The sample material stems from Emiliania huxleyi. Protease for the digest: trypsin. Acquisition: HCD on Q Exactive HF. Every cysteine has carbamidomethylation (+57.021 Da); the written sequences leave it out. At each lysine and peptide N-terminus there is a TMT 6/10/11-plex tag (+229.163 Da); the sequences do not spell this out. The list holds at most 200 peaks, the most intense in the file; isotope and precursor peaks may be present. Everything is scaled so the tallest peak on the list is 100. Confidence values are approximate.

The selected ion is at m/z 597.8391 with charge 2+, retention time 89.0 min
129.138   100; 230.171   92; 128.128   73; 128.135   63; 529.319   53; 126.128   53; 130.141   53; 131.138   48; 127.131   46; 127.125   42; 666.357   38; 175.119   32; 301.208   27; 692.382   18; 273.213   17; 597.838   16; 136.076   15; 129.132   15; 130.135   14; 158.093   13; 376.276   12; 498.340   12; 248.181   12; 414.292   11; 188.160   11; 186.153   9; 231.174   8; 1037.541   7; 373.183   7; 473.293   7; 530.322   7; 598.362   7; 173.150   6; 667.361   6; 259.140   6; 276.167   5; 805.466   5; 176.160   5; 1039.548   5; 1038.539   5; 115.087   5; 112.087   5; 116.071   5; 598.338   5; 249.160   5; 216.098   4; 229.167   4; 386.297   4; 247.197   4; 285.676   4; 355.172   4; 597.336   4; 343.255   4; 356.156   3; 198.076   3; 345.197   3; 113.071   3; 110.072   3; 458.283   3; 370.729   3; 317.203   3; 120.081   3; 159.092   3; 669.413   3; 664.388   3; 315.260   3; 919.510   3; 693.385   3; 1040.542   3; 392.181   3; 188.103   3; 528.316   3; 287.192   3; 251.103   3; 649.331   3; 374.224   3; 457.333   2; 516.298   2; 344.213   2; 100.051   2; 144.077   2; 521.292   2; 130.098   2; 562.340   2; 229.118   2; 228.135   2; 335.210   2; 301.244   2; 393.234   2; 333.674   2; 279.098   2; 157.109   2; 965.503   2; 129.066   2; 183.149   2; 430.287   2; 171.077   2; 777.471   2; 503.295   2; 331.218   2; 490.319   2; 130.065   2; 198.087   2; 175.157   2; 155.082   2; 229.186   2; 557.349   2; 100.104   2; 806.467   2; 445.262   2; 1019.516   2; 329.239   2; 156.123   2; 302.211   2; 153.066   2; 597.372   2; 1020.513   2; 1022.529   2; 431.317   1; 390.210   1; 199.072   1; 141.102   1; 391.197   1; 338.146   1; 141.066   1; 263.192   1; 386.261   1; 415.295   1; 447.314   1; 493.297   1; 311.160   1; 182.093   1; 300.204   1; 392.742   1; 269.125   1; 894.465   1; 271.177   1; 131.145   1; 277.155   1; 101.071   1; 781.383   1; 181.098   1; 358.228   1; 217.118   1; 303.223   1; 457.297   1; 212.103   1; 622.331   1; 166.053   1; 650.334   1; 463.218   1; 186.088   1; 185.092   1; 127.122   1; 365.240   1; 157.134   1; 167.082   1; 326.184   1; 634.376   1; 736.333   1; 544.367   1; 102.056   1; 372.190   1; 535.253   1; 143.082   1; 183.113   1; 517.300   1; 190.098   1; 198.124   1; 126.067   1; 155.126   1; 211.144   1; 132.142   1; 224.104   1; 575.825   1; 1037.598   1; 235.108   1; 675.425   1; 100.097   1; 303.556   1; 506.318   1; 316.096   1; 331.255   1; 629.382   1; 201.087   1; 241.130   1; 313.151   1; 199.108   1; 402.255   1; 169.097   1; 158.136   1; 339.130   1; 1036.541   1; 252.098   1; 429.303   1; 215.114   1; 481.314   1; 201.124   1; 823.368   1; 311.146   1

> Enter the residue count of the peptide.
Residue count: 8.

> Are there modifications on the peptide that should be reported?
The answer is no.

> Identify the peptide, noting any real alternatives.
AIDYLNTR
Match probability: 99%

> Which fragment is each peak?
imm R-NH3 = 112.087, tag reporter = 126.128, tag reporter = 127.122, tag reporter = 127.125, tag reporter = 127.131, tag reporter = 128.128, tag reporter = 128.135, tag reporter = 129.132, tag reporter = 129.138, tag reporter = 130.135, tag reporter = 130.141, tag reporter = 131.138, tag reporter = 131.145, tag reporter iso1 = 132.142, imm Y = 136.076, y1-H2O = 157.109, y1-NH3 = 158.093, y1 = 175.119, int NT-CO = 188.103, int NT-H2O = 198.087, int ID-CO = 201.124, int NT = 216.098, int LN = 228.135, int ID = 229.118, tag ion = 230.171, tag ion iso1 = 231.174, int YL-CO = 249.160, int DY-CO = 251.103, y2-NH3 = 259.140, a1 = 273.213, y2 = 276.167, int YL = 277.155, int DY = 279.098, b1 = 301.208, b1 iso1 = 302.211, y3-NH3 = 373.183, a2 = 386.297, y3 = 390.210, y6++ = 391.197, int IDY = 392.181, b2 = 414.292, b2 iso1 = 415.295, y4 = 503.295, b3 = 529.319, b3 iso1 = 530.322, parent++ = 597.838, parent++ iso1 = 598.338, y5-NH3 = 649.331, y5-NH3 iso1 = 650.334, a4 = 664.388, y5 = 666.357, y5 iso1 = 667.361, b4 = 692.382, b4 iso1 = 693.385, a5 = 777.471, y6 = 781.383, b5 = 805.466, b5 iso1 = 806.467, y7 = 894.465, b6 = 919.510

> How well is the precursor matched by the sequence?
The error is +2.4 ppm relative to the theoretical m/z of 597.8376.

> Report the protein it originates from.
phosphoenolpyruvate carboxykinase (ATP) (PEPCK_1, R1EG52), residues 123 to 130.